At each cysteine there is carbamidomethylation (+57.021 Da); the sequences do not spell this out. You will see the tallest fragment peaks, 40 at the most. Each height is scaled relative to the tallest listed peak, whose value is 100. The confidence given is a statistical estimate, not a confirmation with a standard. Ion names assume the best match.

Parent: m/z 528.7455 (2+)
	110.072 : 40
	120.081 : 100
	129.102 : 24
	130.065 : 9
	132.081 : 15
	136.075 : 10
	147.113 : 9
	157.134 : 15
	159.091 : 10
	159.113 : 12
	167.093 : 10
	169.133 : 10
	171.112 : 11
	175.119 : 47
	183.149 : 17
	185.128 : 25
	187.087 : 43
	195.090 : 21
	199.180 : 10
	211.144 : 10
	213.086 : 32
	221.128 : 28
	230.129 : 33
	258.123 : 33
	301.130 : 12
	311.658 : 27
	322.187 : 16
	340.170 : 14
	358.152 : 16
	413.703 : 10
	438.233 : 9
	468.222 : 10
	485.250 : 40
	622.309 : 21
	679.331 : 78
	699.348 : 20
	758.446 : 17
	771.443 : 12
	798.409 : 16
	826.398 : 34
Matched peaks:
  110.072 Imm-H
  120.081 Imm-F
  136.075 Imm-Y
  175.119 y1
  213.086 b2-H2O
  301.130 HY internal
  311.658 y4^2
  322.187 y2
  340.170 y5^2
  358.152 GHY internal
  413.703 y6^2
  468.222 y3-NH3
  485.250 y3
  622.309 y4
  679.331 y5
  826.398 y6
Leading candidate: [Acetyl]-STFGHYFR
Confidence: almost certain, 99%
Close rivals: none found
Source protein: Chorismate synthase aro-2 (aro-2, Q12640) | Observed mass: 1055.476 Da

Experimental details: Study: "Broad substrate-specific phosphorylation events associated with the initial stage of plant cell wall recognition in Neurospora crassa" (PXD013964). Sample: Neurospora crassa. Recorded for this sample: strain: FGSC 2489; genotype: wild type; medium: Vogel's salts, pre-grown on 2% sucrose; treatment: glucomannodextrins; dose: 2 mM; time: 2 minute. The digest was prepared with trypsin. What were the spectra measured on? Q Exactive.